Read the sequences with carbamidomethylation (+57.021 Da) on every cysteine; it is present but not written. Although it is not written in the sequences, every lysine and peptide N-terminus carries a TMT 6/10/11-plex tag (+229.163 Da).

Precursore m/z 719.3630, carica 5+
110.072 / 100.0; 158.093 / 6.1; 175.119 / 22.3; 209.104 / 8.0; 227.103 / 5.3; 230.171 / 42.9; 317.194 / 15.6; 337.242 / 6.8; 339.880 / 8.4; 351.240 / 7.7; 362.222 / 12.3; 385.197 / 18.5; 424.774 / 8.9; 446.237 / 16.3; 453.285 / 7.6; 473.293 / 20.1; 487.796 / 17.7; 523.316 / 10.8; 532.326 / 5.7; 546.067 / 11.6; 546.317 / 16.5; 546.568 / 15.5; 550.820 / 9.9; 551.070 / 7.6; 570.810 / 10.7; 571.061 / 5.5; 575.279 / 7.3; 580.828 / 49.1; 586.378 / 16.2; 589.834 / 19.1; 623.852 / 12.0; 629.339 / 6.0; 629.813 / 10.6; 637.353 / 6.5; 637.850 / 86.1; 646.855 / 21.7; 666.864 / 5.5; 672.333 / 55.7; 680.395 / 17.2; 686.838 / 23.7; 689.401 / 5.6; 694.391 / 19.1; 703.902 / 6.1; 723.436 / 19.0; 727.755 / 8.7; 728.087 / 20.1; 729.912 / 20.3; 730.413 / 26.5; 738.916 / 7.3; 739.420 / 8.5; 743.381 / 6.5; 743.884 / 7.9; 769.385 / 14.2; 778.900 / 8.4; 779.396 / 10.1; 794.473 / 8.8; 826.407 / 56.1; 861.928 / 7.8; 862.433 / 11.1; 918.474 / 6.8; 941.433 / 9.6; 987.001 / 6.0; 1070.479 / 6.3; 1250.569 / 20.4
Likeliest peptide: NKFGS[Phospho]ADNIAHLKDPM[Oxidation]EDGPPEEAAR
Estimated confidence: 0.99
Next best: -
Mods: phosphorylation on S5 and oxidation on M16; Elemental formula: C143[13C]12H246N38[15N]3O52PS; Monoisotopic mass: 3591.7637 Da; Precursor mass error: +4.1 ppm; Explained intensity: 73%; Bond coverage: 16 of 25; Protein: Transmembrane and coiled-coil domains protein 2 (Tmcc2, Q80W04); Protein positions: 431-456; Measured neutral mass: 3591.779 Da
Fragment ions:
  110.072 H immonium
  158.093 y1-NH3
  175.119 y1
  209.104 internal-AH
  227.103 internal-PE
  230.171 tag ion
  317.194 y3
  351.240 b2^2
  385.197 y7^2
  424.774 b3^2
  446.237 y4
  453.285 b4^2
  473.293 internal-KD
  487.796 b5-H3PO4^2
  523.316 b6-H3PO4^2
  575.279 y5
  580.828 b7-H3PO4^2
  586.378 internal-LKD
  629.813 b7^2
  637.850 b8-H3PO4^2
  672.333 y6
  686.838 b8^2
  694.391 b9-H3PO4^2
  723.436 internal-HLKD
  729.912 b10-H3PO4^2
  730.413 b10-H3PO4^2+i
  743.381 b9^2
  743.884 b9^2+i
  769.385 y7
  778.900 b10^2
  779.396 b10^2+i
  826.407 y8
  941.433 y9
  1070.479 y10
  1250.569 y12-CH4SO

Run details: The specimen is from Mus musculus. Conditions of this sample: method: TMT labelled, phosphopeptide enrichment, LC-MS/MS. Proteins were subjected to digestion with trypsin. Precursors were fragmented using HCD.